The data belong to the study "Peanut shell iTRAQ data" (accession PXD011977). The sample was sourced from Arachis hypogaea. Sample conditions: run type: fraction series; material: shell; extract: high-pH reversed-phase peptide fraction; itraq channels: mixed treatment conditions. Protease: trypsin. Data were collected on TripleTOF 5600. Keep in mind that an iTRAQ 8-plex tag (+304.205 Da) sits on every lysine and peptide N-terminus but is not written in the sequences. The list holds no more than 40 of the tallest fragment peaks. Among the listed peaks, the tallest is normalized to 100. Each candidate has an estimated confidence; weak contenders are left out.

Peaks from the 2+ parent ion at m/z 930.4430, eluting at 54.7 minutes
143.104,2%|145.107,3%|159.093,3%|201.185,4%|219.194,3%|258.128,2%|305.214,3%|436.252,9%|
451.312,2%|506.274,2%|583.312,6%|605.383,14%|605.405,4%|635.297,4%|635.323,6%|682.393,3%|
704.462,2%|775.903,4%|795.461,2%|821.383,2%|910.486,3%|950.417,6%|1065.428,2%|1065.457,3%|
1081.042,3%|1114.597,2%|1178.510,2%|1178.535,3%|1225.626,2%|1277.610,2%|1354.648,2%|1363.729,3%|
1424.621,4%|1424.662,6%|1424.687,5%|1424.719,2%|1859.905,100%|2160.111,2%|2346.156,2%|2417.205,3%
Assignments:
m/z 506.27: y_4
m/z 635.32: y_5 +E
m/z 821.38: y_7 +AD
m/z 950.42: y_8 +E
m/z 1065.46: y_9 +D
m/z 1178.54: y_10 +L
m/z 1277.61: y_11 +V
m/z 1424.66: y_12 +F
m/z 436.25: b_1 +M
m/z 583.31: b_2 +F
m/z 682.39: b_3 +V
m/z 795.46: b_4 +L
m/z 910.49: b_5 +D
m/z 1225.63: b_8 +EAD
m/z 1354.65: b_9 +E
m/z 1859.91: precursor
m/z 305.21: whole tag
Putative peptide: MFVLDEADEMLSR (99%)
PTMs: only the fixed ones | Calculated monoisotopic mass: 1858.9112 Da | Explained intensity: 67% | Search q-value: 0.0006